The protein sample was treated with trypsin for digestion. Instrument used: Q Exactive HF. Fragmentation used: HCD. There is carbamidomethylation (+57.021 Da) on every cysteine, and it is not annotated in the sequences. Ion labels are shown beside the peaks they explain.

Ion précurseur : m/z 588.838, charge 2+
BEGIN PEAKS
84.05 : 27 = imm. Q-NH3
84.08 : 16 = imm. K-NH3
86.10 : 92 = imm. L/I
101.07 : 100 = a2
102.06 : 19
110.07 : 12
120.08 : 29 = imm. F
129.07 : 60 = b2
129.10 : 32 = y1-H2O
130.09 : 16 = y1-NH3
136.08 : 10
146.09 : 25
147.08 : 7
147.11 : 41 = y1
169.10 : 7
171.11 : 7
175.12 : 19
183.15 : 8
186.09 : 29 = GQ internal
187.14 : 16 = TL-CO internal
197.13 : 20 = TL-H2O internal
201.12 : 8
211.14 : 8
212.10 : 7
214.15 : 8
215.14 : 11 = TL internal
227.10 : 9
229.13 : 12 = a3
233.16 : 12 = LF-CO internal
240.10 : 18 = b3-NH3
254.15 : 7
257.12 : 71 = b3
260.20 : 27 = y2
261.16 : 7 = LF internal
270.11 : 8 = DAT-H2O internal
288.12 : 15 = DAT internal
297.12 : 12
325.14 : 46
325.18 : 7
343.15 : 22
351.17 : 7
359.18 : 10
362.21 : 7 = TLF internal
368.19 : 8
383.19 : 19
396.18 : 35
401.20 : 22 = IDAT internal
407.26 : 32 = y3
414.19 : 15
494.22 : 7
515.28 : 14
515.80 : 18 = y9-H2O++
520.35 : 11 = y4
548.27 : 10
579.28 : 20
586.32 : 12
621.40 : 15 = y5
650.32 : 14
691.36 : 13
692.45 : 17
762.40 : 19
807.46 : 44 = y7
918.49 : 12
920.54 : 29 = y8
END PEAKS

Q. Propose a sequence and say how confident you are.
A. AGQIDATLFLK
Assignment confidence: confident

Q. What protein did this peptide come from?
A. COP9 signalosome complex subunit 6 (csn-6, Q95PZ0, Caenorhabditis elegans), residues 130 to 140.

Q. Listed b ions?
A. b2 and b3.

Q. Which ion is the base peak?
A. The peak at m/z 101.07 is the ion a2, which here means the first 2 residues (AG), charge 1+, minus CO.

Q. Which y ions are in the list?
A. y1, y2, y3, y4, y5, y7 and y8.